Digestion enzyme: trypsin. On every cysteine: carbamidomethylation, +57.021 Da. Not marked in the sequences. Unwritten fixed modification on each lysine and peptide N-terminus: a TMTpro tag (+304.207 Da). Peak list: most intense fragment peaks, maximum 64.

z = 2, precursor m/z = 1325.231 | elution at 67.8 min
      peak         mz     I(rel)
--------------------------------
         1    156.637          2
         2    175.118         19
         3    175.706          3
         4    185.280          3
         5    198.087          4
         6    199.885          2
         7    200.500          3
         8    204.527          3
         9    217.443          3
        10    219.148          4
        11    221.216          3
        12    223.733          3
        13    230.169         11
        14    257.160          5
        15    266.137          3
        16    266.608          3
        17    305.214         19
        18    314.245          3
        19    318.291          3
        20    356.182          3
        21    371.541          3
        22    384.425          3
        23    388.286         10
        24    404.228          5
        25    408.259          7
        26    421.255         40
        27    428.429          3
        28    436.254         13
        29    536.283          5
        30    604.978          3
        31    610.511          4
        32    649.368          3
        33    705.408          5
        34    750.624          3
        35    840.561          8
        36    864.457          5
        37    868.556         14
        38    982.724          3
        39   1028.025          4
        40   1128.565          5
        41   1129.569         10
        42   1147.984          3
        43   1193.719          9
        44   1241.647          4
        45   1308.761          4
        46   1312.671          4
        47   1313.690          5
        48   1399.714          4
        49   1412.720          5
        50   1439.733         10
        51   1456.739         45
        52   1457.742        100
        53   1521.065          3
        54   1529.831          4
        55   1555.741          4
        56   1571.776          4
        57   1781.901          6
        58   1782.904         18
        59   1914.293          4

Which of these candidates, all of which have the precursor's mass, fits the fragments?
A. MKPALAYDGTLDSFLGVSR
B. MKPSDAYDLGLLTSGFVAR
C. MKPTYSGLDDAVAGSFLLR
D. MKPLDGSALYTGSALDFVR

Candidate D. Totals of matched b and y ions: 4 for A, 4 for B, 4 for C and 14 for D.

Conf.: 0.99
What each peak is: 175.118 (y1), 257.160 (y2-NH3), 305.214 (tag ion), 404.228 (y3-NH3), 408.259 (a1), 421.255 (y3), 436.254 (b1), 536.283 (y4), 649.368 (y5), 840.561 (a2), 864.457 (y8), 868.556 (b2), 1128.565 (y10), 1193.719 (b5), 1241.647 (y11), 1399.714 (y13), 1456.739 (y14), 1571.776 (y15), 1781.901 (y17)